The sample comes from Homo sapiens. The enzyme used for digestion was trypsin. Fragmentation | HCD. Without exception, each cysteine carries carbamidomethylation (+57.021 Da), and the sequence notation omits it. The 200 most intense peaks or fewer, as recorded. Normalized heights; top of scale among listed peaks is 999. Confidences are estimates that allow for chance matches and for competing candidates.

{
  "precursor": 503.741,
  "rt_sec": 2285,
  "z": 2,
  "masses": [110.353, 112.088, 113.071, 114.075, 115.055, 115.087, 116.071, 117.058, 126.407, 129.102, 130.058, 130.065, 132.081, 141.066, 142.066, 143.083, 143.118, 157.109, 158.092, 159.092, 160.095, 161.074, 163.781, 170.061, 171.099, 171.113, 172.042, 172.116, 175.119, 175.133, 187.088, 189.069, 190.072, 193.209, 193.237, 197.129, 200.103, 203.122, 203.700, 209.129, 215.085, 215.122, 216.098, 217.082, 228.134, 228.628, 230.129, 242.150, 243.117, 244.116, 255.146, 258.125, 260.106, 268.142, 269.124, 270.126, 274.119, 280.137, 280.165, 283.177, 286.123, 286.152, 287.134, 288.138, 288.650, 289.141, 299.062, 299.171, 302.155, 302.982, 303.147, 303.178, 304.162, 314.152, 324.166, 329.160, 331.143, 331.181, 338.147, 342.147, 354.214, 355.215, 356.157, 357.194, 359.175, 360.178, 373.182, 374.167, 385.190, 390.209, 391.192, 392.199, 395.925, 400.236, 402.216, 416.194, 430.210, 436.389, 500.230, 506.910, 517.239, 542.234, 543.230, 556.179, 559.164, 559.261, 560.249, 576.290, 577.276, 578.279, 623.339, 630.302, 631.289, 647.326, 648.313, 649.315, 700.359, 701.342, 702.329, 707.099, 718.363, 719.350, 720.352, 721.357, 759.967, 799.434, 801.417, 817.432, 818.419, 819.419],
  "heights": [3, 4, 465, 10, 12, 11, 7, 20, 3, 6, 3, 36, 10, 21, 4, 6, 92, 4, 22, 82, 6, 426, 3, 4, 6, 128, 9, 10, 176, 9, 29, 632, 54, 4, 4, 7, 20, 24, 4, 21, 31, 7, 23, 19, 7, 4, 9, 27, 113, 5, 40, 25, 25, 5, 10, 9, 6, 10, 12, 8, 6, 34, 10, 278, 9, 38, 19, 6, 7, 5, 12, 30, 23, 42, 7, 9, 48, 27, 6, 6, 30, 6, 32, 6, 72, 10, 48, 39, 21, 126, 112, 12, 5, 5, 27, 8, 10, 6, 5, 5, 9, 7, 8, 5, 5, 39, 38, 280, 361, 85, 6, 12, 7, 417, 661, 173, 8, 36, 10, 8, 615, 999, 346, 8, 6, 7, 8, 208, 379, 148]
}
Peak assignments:
- 112.088: immonium R-NH3
- 115.087: internal AA-CO
- 143.083: internal AA
- 143.118: internal VA-CO
- 157.109: y(1)-H2O
- 158.092: y(1)-NH3
- 159.092: immonium W
- 160.095: immonium W M+1
- 161.074: a(2)
- 171.113: internal VA
- 172.116: internal VA M+1
- 175.119: y(1)
- 189.069: b(2)
- 190.072: b(2) M+1
- 217.082: internal SQ[Deamidated]
- 230.129: internal AW-CO
- 242.150: internal VAA
- 258.125: internal AW
- 274.119: internal WS
- 280.137: y(4)-H2O++
- 286.152: y(2)-H2O
- 287.134: y(2)-NH3
- 288.138: b(3)
- 289.141: b(3) M+1
- 302.155: internal MVA
- 304.162: y(2)
- 329.160: internal AAW
- 331.181: a(4)
- 359.175: b(4)
- 360.178: b(4) M+1
- 373.182: y(3)-H2O
- 374.167: y(3)-NH3
- 391.192: y(3)
- 392.199: y(3) M+1
- 402.216: a(5)
- 416.194: internal AAWS
- 430.210: b(5)
- 559.261: y(4)-H2O
- 560.249: y(4)-NH3
- 577.276: y(4)
- 578.279: y(4) M+1
- 630.302: y(5)-H2O
- 631.289: y(5)-NH3
- 648.313: y(5)
- 649.315: y(5) M+1
- 701.342: y(6)-H2O
- 702.329: y(6)-NH3
- 719.350: y(6)
- 720.352: y(6) M+1
- 721.357: y(6) M+2
- 818.419: y(7)
- 819.419: y(7) M+1
Peptide: GMVAAWSQ[Deamidated]R
Confidence: very strong
Other contenders: none
Explained intensity: 65%; Protein: Ribosyldihydronicotinamide dehydrogenase [quinone] (NQO2, P16083); Location: 203-211; Neutral mass: 1005.467 Da